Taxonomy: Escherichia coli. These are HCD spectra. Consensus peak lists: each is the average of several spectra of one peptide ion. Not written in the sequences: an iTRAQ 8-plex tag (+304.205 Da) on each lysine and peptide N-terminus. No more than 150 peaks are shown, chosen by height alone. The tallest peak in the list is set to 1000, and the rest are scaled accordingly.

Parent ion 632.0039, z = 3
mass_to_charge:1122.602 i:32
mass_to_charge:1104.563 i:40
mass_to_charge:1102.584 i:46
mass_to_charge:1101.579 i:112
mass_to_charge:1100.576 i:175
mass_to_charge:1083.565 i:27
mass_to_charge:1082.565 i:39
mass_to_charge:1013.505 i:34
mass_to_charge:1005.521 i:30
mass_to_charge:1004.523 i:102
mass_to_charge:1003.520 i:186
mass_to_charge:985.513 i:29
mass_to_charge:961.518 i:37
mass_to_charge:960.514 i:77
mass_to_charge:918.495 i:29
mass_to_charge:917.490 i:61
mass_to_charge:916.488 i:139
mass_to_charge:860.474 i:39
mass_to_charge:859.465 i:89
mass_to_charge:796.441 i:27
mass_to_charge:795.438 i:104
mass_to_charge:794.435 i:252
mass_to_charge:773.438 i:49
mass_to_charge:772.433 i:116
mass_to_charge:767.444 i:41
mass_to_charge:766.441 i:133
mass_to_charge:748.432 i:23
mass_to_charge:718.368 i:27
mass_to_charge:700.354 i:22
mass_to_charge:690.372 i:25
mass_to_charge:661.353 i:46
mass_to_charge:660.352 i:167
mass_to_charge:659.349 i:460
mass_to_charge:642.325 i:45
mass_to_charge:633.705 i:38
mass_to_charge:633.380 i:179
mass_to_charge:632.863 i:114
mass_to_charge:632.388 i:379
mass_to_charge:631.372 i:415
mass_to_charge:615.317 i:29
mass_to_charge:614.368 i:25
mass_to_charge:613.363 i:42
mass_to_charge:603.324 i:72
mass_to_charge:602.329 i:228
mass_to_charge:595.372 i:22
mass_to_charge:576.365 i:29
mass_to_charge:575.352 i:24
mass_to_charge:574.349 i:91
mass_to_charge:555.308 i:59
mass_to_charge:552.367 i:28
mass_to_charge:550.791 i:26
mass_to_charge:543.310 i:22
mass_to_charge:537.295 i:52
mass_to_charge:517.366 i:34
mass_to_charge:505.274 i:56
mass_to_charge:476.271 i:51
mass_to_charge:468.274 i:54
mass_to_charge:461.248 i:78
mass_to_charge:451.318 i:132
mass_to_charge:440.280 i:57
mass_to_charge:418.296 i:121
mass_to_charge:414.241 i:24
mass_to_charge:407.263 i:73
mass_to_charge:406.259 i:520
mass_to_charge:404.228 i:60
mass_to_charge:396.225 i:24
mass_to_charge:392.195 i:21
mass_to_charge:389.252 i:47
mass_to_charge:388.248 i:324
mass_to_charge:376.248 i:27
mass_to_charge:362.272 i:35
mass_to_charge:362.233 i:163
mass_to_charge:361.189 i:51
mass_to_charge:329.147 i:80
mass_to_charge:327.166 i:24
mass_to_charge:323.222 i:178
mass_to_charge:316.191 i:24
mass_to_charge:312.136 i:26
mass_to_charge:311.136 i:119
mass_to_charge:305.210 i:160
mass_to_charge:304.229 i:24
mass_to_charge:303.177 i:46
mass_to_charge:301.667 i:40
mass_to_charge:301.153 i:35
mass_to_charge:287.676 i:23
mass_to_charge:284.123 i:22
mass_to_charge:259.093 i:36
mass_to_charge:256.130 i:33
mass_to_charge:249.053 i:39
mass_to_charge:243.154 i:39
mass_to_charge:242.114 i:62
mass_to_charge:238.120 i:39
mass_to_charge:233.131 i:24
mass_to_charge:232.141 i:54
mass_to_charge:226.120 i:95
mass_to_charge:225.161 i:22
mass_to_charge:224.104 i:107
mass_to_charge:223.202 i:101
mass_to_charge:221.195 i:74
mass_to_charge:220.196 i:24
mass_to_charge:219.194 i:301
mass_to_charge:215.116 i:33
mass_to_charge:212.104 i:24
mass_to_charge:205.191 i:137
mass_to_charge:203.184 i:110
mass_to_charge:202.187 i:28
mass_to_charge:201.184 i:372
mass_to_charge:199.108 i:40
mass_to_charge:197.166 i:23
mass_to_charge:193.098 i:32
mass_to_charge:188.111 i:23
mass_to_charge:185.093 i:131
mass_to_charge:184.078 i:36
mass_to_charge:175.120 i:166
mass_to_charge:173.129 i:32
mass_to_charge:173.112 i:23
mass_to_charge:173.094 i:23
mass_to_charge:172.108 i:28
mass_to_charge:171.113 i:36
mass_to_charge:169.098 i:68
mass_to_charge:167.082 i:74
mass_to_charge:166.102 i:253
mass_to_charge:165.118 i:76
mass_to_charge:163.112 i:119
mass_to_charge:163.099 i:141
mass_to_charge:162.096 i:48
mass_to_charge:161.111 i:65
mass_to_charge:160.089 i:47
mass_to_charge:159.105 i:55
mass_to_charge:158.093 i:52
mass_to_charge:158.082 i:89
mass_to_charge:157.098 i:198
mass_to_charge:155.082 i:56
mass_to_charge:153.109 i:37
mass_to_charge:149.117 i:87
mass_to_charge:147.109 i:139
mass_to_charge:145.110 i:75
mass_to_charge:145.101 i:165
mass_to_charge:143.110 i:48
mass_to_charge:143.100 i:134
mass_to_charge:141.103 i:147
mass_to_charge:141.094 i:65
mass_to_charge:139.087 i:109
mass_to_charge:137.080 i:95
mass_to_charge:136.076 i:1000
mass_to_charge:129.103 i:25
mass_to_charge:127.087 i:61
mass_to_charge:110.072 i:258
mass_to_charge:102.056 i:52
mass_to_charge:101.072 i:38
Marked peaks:
  175.12 y1 +R
  232.14 y2 +G
  303.18 y3 +A
  404.23 y4 +T
  505.27 y5 +T
  602.33 y6 +P
  301.67 y6 2+
  659.35 y7 +G
  772.43 y8 +L
  859.47 y9 +S
  916.49 y10 +G
  1003.52 y11 +S
  1100.58 y12 +P
  550.79 y12 2+
  406.26 b1 +T
  574.35 b3 +PA
  794.44 b5 +GY
  158.09 y1-NH3
  215.12 y2-NH3
  642.33 y7-NH3
  985.51 y11-H2O
  1082.57 y12-H2O
  613.36 b4-H2O
  960.51 b7-H2O
  1104.56 b9-H2O
  766.44 a5
  224.10 int(PSG-H2O)
  226.12 int(PAG)
  238.12 int(GPT-H2O)
  242.11 int(PSG)
  256.13 int(GPT)
  329.15 int(PSGS)
  136.08 immonium Y
  305.21 whole tag
  137.08 immonium Y M+1
  407.26 b1 M+1
  575.35 b3 M+1
  603.32 y6 M+1
  614.37 b4-H2O M+1
  660.35 y7 M+1
  661.35 y7 M+2
  767.44 a5 M+1
  773.44 y8 M+1
  795.44 b5 M+1
  796.44 b5 M+2
  860.47 y9 M+1
  917.49 y10 M+1
  918.50 y10 M+2
  961.52 b7-H2O M+1
  1004.52 y11 M+1
  1005.52 y11 M+2
  1083.57 y12-H2O M+1
  1101.58 y12 M+1
  1102.58 y12 M+2
Top hit: TPAGYPSGSLGPTTAGR
Assignment confidence: 99%
Elemental formula: C75[13C]7H132N23[15N]O27 | Calculated monoisotopic mass: 1892.9899 Da | Intensity explained: 44% | Cleavages seen: 14 of 16 | Organism: Escherichia coli